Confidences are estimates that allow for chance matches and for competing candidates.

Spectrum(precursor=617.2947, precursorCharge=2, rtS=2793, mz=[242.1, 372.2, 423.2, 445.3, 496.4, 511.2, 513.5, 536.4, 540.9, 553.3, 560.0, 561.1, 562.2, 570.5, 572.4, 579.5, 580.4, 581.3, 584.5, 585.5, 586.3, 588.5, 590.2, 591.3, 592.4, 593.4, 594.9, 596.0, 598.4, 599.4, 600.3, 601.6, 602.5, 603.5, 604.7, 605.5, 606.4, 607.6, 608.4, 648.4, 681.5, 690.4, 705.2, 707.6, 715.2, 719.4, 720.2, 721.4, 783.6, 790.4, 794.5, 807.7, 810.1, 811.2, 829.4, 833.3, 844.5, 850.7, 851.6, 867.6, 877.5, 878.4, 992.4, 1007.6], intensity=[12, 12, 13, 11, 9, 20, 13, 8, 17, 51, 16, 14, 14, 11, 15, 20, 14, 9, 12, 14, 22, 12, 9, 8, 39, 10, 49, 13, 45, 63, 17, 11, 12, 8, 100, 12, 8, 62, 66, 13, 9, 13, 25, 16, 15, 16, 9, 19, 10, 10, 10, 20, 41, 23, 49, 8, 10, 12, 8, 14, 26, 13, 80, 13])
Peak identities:
y3 +FEK 423.2
y4 +Y 586.3
y5 +E 715.2
y6 +N 829.4
y7 +Y 992.4
y8++ +I 553.3
b3 +GAI 242.1
b6 +YNE 648.4
precursor-H2O++ 608.4
Leading candidate: GAIYNEYFEK (99%)
Modifications: none
Explained intensity: 24%
Backbone bonds with an ion: 6 of 9
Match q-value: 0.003
Source protein: Transcription termination/antitermination protein NusA (nusA, A0A1M6CCX3)
Location: 127-136
Species: Butyrivibrio fibrisolvens
Order taken from the database: G1-A2, F8-K10

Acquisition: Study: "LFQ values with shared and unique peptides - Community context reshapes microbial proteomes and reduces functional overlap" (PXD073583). Sample conditions: medium: YCFA medium. Digestion of the proteins employed trypsin. Spectra were acquired by CID fragmentation. Fragment tolerance: 0.5 m/z.